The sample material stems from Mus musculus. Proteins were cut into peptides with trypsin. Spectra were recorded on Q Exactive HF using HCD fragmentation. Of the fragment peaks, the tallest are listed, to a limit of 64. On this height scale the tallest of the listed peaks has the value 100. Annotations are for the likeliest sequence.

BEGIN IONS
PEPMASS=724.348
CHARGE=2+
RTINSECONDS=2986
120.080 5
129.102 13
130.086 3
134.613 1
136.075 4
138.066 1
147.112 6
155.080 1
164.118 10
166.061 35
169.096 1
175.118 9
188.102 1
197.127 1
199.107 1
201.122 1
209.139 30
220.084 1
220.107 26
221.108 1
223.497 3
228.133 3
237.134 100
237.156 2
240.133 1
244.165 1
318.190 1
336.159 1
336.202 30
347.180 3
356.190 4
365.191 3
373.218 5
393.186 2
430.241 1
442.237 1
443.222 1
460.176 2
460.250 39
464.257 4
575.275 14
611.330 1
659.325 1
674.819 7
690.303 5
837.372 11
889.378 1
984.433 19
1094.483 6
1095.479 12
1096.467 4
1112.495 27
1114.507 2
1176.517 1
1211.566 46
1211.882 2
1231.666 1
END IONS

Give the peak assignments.
y1 +R = 175.118, y3 +PT = 373.218, y4 +S = 460.250, y5 +D = 575.275, y6 +D = 690.303, y7 +F = 837.372, y8 +F = 984.433, y9 +Q = 1112.495, y10 +V = 1211.566, y11 2+ +H = 674.819, b2 +VH = 237.134, b3 +V = 336.202, b4 +Q = 464.257, b5 +F = 611.330, y3-NH3 = 356.190, y4-H2O = 442.237, y4-NH3 = 443.222, y9-H2O = 1094.483, y9-NH3 = 1095.479, b3-H2O = 318.190, a2 = 209.139, int. PT = 199.107, int. VQ = 228.133, int. HVQ = 365.191, imm. F = 120.080

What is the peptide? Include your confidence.
VHVQFFDDSPTR 0.99

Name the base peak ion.
The peak at m/z 237.134 is b2: the first 2 residues (VH), charge 1+.

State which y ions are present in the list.
y1, y3, y4, y5, y6, y7, y8, y9, y10 and y11.